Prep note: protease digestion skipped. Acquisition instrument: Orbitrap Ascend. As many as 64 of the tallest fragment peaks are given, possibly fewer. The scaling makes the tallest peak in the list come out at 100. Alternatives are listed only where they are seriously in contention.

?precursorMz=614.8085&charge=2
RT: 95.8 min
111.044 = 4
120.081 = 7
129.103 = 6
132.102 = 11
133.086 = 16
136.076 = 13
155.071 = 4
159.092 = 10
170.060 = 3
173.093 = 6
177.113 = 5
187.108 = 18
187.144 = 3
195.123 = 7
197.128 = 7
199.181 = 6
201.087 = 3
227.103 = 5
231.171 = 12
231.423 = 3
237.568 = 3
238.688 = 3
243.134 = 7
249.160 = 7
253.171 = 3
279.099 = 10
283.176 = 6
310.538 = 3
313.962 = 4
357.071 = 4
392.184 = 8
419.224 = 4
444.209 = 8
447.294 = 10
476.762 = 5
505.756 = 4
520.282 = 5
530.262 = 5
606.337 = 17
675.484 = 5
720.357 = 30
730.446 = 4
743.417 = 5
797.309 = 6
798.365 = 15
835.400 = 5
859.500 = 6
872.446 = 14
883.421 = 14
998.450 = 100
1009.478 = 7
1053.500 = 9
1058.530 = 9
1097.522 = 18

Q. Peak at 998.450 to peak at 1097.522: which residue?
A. The two peaks differ by 99.072; this matches valine (V), residue mass 99.068.

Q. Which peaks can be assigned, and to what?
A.
132.10 → y1
231.17 → y2
201.09 → b2
444.21 → b4
720.36 → b6
883.42 → b7
998.45 → b8
1097.52 → b9
173.09 → a2
279.10 → DY internal
392.18 → DYL internal
136.08 → Y immonium

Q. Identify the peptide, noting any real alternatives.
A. AEKDYLYDVL
Estimated confidence: almost certain

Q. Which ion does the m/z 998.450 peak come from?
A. m/z 998.450 is b8: the first 8 residues (AEKDYLYD), charge 1+.

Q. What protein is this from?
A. Harmonin (USH1C, Q9Y6N9), residues 21 to 30.

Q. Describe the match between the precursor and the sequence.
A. The computed m/z is 614.8084; the error is therefore +0.1 ppm.

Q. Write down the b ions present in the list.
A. b2, b4, b6, b7, b8 and b9.